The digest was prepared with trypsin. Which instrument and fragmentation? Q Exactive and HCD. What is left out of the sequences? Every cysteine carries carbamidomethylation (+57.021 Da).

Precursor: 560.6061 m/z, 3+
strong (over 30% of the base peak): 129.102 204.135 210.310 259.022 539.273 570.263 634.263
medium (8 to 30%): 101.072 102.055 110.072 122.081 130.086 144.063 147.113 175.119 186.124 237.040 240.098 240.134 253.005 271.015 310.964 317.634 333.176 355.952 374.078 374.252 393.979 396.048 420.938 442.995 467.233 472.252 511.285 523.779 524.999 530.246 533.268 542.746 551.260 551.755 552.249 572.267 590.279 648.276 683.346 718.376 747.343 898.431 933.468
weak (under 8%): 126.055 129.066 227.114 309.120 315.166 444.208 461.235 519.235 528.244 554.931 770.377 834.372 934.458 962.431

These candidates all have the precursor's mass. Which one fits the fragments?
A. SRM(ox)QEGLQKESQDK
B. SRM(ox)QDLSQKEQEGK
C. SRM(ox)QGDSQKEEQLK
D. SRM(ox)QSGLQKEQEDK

The answer is B, SRM(ox)QDLSQKEQEGK. Matched b and y ions by option: 3 for A, 15 for B, 2 for C and 3 for D.

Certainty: 99%
Peak annotations: {"y1": 147.113, "y2": 204.135, "y3": 333.176, "y4": 461.235, "y5": 590.279, "y6": 718.376, "y8": 933.468, "y8^2+": 467.233, "y9^2+": 523.779, "b4": 519.235, "b5": 634.263, "b5^2+": 317.634, "b6": 747.343, "b7": 834.372, "b8": 962.431, "y1-H2O": 129.102, "y1-NH3": 130.086, "y2-H2O": 186.124, "y3-H2O": 315.166, "y4-NH3": 444.208, "y5-H2O": 572.267, "b2-NH3": 227.114, "b5-CH4SO": 570.263, "b5-NH3^2+": 309.120, "b6-CH4SO": 683.346, "b7-CH4SO": 770.377, "prec-CH4SO^3+": 539.273, "prec-NH3^3+": 554.931, "imm(Q)": 101.072, "imm(E)": 102.055}